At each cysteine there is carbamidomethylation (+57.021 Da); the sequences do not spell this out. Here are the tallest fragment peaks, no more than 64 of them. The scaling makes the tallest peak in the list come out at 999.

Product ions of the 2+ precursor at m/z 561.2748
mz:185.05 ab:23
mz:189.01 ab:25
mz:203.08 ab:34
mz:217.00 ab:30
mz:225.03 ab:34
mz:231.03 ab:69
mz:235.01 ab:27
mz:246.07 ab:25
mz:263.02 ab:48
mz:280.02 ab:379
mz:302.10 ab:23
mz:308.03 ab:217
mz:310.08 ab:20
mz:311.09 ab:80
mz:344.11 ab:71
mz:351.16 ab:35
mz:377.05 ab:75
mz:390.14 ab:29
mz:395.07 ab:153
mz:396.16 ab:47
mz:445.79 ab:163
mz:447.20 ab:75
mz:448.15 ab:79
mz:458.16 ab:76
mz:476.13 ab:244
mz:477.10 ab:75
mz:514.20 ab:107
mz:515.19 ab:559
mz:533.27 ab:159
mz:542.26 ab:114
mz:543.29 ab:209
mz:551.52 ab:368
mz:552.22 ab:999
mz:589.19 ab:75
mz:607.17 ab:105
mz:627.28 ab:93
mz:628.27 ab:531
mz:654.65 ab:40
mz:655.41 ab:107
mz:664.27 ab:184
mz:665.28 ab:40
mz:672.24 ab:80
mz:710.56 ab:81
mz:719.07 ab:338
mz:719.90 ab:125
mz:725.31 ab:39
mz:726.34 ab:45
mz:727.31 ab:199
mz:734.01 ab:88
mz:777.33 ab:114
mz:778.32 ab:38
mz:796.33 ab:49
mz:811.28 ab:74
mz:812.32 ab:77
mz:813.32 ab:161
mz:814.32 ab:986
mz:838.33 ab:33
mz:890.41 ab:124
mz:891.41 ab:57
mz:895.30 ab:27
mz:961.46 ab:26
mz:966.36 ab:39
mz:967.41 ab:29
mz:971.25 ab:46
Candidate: CFSVLGFCK(+4)
Reliability: 99%
PTMs: a SILAC label on K9
Mass error: +0.3 ppm
Matched intensity: 60%
Cleavages seen: 8 of 8
From protein: X-ray repair cross-complementing protein 5 (XRCC5, P13010)
Observed mass: 1120.535 Da
Peak labels:
552.22,precursor-H2O²⁺
814.32,y7
515.19,y4
628.27,y5
280.02,a2
476.13,b4-H2O
308.03,b2
727.31,y6
664.27,b6
395.07,b3
607.17,b5
311.09,y2
458.16,y3
477.10,b4-H2O isotope
589.19,b5-H2O
377.05,b3-H2O
811.28,b7
796.33,y7-H2O
396.16,b3 isotope
971.25,b8
665.28,b6 isotope
961.46,y8

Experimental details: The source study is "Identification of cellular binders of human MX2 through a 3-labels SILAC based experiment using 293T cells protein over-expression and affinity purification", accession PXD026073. This one is from Homo sapiens. Proteolysis: trypsin. The peptides were measured on LTQ Orbitrap Velos. Fragment masses are of low resolution, good to about 0.5 m/z.